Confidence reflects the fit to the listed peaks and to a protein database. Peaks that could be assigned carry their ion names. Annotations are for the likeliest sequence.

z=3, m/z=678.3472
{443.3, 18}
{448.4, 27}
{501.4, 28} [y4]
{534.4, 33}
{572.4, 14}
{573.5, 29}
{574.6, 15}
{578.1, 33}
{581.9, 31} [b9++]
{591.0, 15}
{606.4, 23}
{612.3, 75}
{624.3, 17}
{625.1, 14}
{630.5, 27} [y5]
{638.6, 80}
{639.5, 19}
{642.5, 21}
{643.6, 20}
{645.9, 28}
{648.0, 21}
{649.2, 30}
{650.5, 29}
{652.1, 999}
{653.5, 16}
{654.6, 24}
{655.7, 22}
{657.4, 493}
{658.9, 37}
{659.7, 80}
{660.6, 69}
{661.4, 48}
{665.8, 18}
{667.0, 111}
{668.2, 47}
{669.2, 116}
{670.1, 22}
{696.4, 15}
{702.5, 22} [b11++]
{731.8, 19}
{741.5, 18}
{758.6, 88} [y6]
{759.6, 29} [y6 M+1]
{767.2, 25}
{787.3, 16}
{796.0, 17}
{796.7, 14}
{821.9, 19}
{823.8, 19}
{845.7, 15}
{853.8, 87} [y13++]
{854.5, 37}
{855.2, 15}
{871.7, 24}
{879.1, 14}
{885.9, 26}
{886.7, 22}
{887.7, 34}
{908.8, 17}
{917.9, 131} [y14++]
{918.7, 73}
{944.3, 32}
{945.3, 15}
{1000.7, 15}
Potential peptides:
* AQKDEE[+57.0215]KM[+15.9949]EIQEIQLK, probability 0.35
* AQKDEEK[+57.0215]M[+15.9949]EIQEIQLK, probability 0.20
* AQKDEEKM[+15.9949]E[+57.0215]IQEIQLK, probability 0.15
* AQKDE[+57.0215]EKM[+15.9949]EIQEIQLK, probability 0.05
* something else, probability 0.25
Observed mass: 2032.020 Da

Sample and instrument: organism=Homo sapiens. Sample conditions: material: carotid atherosclerotic plaque tissue; clinical group: carotid atherosclerosis; method: SDS-PAGE in-gel tryptic digest, label-free LC-MS/MS; fraction: gel band 14. Digestion protease: trypsin. Peptides were fragmented with CID. Fragments were measured at unit resolution, so match them within 0.5 m/z.